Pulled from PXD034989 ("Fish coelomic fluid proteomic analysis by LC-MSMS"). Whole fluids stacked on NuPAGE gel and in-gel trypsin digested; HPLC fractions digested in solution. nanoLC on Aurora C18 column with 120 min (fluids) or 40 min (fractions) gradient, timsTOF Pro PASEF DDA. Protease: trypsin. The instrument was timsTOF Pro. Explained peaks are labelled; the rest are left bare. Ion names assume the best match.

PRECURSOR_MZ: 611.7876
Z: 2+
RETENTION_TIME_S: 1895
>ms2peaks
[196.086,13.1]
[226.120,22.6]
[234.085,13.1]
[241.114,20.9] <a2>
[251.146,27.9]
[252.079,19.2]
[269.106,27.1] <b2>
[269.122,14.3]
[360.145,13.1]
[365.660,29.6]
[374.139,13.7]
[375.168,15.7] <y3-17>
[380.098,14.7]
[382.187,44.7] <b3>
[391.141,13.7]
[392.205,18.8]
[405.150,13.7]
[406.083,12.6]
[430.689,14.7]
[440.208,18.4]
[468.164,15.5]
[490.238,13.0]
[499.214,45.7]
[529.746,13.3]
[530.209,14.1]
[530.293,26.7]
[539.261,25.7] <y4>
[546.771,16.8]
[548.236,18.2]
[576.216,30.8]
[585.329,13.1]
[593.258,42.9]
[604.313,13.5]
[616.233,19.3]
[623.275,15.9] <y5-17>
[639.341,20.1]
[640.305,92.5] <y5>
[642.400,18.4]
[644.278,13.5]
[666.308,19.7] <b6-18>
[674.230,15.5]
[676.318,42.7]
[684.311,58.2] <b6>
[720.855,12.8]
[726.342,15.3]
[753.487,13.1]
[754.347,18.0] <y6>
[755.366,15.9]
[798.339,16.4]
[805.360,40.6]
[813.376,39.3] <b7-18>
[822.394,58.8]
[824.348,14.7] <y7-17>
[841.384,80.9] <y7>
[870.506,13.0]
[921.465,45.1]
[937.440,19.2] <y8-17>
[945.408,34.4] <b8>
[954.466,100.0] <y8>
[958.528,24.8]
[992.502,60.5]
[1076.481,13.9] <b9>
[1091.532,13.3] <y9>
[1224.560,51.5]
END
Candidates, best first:
1. MHLSNTFNMK - 99%
Formula: C52H83N15O15S2 | Cleavages seen: 8 of 9 | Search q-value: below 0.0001
Apparently also in the isolation window: MVAVYETANPK (2+), giving 530.293 [y5] | 822.394 [y7] | 921.465 [y8] | 992.502 [y9]